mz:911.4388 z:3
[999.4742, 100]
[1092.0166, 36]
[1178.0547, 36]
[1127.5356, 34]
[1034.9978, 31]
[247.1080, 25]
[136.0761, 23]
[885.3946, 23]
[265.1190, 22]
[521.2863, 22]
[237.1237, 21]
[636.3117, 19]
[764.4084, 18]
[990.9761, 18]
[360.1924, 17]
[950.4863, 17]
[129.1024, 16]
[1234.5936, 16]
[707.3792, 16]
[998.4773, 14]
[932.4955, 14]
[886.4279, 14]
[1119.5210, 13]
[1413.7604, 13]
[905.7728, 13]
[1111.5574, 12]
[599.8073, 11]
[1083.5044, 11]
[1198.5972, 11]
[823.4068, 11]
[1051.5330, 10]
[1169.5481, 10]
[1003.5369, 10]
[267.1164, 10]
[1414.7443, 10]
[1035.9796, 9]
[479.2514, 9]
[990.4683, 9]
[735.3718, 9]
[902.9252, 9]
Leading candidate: YTLTANAPETKDNDFTWKDFQAR
Assignment confidence: almost certain, 99%
Molecular formula: C122H178N32O40
Calculated mass: 2731.2878 Da
Mass error: +2.5 ppm
From protein: Methionine--tRNA ligase (metG, F0RBD4)
Location: 366-388
Ion assignments: 136.0761 -> immonium Y; 237.1237 -> a2; 247.1080 -> b2-H2O; 265.1190 -> b2; 360.1924 -> b3-H2O; 479.2514 -> b4; 521.2863 -> y4; 599.8073 -> y9++; 636.3117 -> y5; 707.3792 -> a7; 735.3718 -> b7; 764.4084 -> y6; 823.4068 -> y21+++; 886.4279 -> y14++; 905.7728 -> p-NH3+++; 950.4863 -> y7; 990.4683 -> y16-H2O++; 990.9761 -> y16-H2O++ isotope; 999.4742 -> y16++; 1034.9978 -> y17++; 1051.5330 -> y8; 1083.5044 -> y18-NH3++; 1092.0166 -> y18++; 1127.5356 -> y19++; 1169.5481 -> y20-NH3++; 1178.0547 -> y20++; 1198.5972 -> y9; 1234.5936 -> y21++

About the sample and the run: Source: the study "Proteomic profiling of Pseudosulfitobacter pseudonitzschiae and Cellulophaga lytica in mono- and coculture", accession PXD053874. The study's record names Cellulophaga lytica and Pseudosulfitobacter pseudonitzschiae. Enzyme: trypsin. Spectra from Orbitrap Exploris 480, fragmentation method HCD.